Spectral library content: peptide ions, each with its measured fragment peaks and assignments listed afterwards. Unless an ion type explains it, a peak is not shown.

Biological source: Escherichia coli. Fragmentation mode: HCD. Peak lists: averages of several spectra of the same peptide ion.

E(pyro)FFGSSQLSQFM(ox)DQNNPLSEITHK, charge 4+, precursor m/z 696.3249
101.0720; 23 [immonium Q]
102.0561; 7 [immonium E]
104.0539; 14 [immonium M]
110.0723; 15 [immonium H]
120.0818; 100 [immonium F]
129.1033; 18 [y1-H2O]
130.0873; 4 [y1-NH3]
147.1137; 7 [y1]
231.1151; 19 [a2]
259.1095; 6 [b2]
266.1631; 6 [y2-H2O]
284.1733; 10 [y2]
363.1685; 5 [SQF internal]
385.2217; 12 [y3]
406.1786; 8 [b3]
463.2006; 6 [b4]
498.3081; 7 [y4]
550.2338; 5 [b5]
627.3486; 5 [y5]
714.3829; 17 [y6]
827.4652; 4 [y7]
924.5208; 28 [y8]
1038.5669; 6 [y9]
1152.6049; 5 [y10]
Confidence: 99%

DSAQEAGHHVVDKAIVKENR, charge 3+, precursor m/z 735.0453
185.0569; 36 [b2-H2O]
203.0673; 42 [b2]
256.0945; 65 [b3-H2O]
289.1637; 57 [y2]
479.2987; 50 [y8(2+)]
546.3037; 48 [y4]
645.3718; 79 [y5]
667.6968; 52 [y18(3+)]
704.4108; 47 [y12(2+)]
714.3421; 41 [b14-H2O(2+)]
723.3506; 58 [b14(2+)]
729.0447; 42 [precursor-H2O(3+)]
729.3772; 78 [precursor-NH3(3+)]
758.4562; 69 [y6]
801.4502; 66 [y14(2+)]
829.4911; 62 [y7]
836.9710; 100 [y15(2+)]
901.4922; 96 [y16(2+)]
957.0061; 45 [y17-NH3(2+)]
1072.6166; 35 [y9]
1171.6879; 34 [y10]
Confidence: 99%

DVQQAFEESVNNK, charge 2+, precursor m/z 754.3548
120.0808; 56 [immonium F]
129.1022; 83 [y1-H2O]
130.0862; 13 [y1-NH3]
147.1125; 31 [y1]
187.1076; 100 [a2]
215.1027; 31 [b2]
261.1563; 23 [y2]
343.1613; 21 [b3]
358.1717; 16 [y3-NH3]
375.1985; 31 [y3]
475.2225; 11 [y8-NH3(2+)]
561.2969; 19 [y5]
819.3797; 15 [y7]
966.4475; 18 [y8]
1037.4897; 18 [y9]
Confidence: 99%